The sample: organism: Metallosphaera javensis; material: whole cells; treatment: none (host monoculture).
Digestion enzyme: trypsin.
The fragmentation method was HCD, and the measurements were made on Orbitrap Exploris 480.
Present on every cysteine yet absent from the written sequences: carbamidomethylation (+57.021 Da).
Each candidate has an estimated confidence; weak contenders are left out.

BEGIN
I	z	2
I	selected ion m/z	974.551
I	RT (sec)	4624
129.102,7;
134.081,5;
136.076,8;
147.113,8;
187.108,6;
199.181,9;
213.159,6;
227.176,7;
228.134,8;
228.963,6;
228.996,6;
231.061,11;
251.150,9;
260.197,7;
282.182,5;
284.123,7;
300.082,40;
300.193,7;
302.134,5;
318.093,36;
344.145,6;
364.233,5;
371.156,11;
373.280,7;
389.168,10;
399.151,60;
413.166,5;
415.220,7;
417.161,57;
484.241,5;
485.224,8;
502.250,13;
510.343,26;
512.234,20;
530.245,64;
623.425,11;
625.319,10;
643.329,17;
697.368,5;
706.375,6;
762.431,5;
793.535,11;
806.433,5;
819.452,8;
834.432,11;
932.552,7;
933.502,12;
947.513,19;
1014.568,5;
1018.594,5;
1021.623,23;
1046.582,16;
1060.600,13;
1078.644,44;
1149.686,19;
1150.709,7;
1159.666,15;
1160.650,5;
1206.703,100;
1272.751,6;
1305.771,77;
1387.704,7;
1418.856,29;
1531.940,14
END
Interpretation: DDSVLIVGAGPMGLLHLLK
Confidence: 99%
Formula: C88H150N22O25S; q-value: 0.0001; Order not shown by the fragments: P11-M12, G13-L14
Assignments:
147.113  y1
260.197  y2
373.280  y3
510.343  y4
623.425  y5
793.535  y7
1021.623  y9
1078.644  y10
1149.686  y11
1206.703  y12
1305.771  y13
1418.856  y14
1531.940  y15
231.061  b2
318.093  b3
417.161  b4
530.245  b5
643.329  b6
129.102  y1-H2O
300.082  b3-H2O
399.151  b4-H2O
512.234  b5-H2O
625.319  b6-H2O
389.168  a4
502.250  a5
187.108  SV internal
199.181  LI-CO internal
213.159  VL internal
227.176  LI internal
228.134  VGA internal
251.150  LH internal
282.182  SVL-H2O internal
284.123  DSV-H2O internal
300.193  SVL internal
302.134  DSV internal
364.233  LLH internal
415.220  DSVL internal